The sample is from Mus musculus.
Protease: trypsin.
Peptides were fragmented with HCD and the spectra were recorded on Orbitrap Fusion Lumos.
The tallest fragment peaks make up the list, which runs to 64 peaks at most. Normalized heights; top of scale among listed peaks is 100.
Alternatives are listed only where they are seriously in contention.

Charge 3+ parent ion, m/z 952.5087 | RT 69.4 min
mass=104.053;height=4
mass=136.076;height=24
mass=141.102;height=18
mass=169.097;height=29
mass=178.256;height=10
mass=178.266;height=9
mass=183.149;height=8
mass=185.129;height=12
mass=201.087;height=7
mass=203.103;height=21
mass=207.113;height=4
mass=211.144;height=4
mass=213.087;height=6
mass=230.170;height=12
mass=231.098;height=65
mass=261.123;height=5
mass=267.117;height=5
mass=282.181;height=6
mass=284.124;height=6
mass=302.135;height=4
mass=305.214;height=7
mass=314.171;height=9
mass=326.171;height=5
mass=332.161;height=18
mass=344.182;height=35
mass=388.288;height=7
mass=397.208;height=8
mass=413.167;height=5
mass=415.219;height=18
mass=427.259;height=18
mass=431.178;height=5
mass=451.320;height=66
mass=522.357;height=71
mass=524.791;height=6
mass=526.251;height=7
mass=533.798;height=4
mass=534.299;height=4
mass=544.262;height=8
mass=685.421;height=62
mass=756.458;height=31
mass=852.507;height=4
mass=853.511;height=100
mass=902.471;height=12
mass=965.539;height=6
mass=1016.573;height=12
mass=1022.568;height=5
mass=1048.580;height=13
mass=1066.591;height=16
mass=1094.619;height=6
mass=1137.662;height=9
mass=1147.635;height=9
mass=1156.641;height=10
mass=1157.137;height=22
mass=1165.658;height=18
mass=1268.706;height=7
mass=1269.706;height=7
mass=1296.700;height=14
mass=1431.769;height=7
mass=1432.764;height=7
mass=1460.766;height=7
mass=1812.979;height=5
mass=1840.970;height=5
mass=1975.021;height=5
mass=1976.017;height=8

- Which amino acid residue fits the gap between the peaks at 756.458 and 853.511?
  The two peaks differ by 97.053; this matches proline (P), residue mass 97.053.

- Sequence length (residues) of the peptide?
  23 amino acid residues.

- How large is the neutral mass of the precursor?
  2854.504 Da; that is (m/z − 1.00728) times 3.

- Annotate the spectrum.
  y1 +K(+304.21) = 451.320, y2 +A = 522.357, y3 +Y = 685.421, y4 +A = 756.458, y5 +P = 853.511, y5 2+ = 427.259, y6 +Y = 1016.573, y18 2+ = 1156.641, b2 +TE = 231.098, b3 +L = 344.182, b4 +A = 415.219, b5 +E = 544.262, b10 = 1094.619, b2-H2O = 213.087, b3-H2O = 326.171, b4-H2O = 397.208, b5-H2O = 526.251, a2 = 203.103, int(PA-CO) = 141.102, int(PA) = 169.097, int(PI-CO) = 183.149, int(LA) = 185.129, int(AE) = 201.087, int(PI) = 211.144, int(YP) = 261.123, int(PIA) = 282.181, int(ELA) = 314.171, int(YPA) = 332.161, immonium M = 104.053, immonium Y = 136.076, tag ion = 305.214, y18 2+ iso1 = 1157.137

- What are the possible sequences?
  TELAEPIAIRPTSETVMYPAYAK(+304.21)
Estimated probability: 0.99
Competing matches: none

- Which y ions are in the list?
  y1, y2, y3, y4, y5, y6 and y18.

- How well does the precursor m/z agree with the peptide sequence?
  -2.4 ppm, based on a calculated m/z of 952.5110.

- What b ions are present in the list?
  b2, b3, b4, b5 and b10.

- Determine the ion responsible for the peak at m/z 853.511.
  Assignment for m/z 853.511: y5, i.e. the last 5 residues (PAYAK), charge 1+.